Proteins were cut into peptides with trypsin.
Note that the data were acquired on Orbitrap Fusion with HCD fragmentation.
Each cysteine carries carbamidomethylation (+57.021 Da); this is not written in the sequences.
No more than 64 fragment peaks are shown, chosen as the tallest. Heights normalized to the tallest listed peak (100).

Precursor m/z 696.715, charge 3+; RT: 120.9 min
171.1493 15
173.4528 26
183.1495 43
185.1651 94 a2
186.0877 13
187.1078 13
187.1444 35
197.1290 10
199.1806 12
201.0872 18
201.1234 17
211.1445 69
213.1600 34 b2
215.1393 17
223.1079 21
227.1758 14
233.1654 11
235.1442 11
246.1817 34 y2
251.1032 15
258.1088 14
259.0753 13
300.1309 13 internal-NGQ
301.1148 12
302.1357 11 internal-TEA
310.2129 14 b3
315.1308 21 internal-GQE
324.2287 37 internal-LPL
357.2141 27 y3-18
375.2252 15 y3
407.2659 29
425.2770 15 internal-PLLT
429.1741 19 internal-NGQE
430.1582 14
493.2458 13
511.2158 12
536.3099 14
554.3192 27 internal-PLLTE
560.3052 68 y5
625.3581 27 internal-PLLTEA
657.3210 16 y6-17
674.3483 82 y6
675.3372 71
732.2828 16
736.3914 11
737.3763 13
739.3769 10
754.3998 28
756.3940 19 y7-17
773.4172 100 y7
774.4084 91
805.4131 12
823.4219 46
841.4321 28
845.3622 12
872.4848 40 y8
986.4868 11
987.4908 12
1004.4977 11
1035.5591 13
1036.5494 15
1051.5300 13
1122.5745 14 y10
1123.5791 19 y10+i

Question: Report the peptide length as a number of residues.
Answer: Residue count: 19.

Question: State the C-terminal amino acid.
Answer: Lysine (K)

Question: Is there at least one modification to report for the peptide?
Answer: No, nothing to report.

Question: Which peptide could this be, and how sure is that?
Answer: VLPLLTEAESYVVNGQEVK
How sure: high

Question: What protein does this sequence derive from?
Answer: Uncharacterized protein (HMPREF0397_0878, D5RCE3), residues 30 to 48.

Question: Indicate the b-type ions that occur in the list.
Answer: b2 and b3.

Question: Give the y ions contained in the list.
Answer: y2, y3, y5, y6, y7, y8 and y10.